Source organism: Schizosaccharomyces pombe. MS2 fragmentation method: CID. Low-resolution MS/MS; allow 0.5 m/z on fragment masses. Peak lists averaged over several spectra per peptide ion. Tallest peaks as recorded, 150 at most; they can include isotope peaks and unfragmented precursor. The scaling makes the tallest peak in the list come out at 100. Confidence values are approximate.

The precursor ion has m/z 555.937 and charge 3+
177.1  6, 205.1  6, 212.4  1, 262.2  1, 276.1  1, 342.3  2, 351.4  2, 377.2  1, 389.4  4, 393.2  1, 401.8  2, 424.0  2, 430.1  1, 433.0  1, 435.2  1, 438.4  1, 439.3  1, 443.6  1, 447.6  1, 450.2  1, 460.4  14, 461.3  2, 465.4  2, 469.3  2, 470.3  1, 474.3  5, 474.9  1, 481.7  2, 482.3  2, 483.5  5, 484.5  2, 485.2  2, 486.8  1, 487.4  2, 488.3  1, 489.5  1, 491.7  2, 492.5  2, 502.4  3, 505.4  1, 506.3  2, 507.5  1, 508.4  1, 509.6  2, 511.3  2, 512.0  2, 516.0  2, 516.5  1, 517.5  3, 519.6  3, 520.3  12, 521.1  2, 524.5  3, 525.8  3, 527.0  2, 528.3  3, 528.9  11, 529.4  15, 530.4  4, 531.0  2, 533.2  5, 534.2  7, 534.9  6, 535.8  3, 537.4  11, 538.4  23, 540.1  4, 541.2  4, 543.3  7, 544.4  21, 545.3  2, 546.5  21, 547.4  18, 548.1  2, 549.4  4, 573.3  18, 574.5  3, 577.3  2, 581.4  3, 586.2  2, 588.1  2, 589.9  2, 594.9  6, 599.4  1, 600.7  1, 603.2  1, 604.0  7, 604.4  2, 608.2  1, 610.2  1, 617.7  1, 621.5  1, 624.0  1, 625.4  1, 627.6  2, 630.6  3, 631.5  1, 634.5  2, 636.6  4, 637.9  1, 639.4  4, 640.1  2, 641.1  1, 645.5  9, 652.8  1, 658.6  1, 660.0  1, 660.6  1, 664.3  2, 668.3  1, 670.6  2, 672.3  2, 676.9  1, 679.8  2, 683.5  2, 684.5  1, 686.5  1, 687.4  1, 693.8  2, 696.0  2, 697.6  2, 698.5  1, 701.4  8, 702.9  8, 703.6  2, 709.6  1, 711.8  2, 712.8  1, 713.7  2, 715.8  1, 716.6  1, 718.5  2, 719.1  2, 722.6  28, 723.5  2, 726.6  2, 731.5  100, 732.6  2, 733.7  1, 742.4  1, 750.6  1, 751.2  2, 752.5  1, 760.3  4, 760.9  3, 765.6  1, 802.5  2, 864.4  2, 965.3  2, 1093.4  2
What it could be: {"GFGDEKDDTQIALEK": "99%"}
Modifications: none | Molecular formula: C71H112N18O28 | Backbone bonds with an ion: 11 of 14 | From protein: La protein homolog (sla1, P87058) | Residues: 160-174 | Taxon: Schizosaccharomyces pombe | Order not fixed by the main ion series: K6-T9
Interpreted peaks:
- 177.1: a2
- 205.1: b2
- 460.4: y4
- 461.3: y4 13C
- 506.3: b5
- 537.4: y14+++
- 538.4: b10-H2O++
- 573.3: y5
- 604.0: b11++
- 639.4: b12++
- 645.5: y11++
- 696.0: b13++
- 701.4: y6
- 702.9: y12++
- 722.6: y13-H2O++
- 731.5: y13++
- 760.3: b14++
- 965.3: b9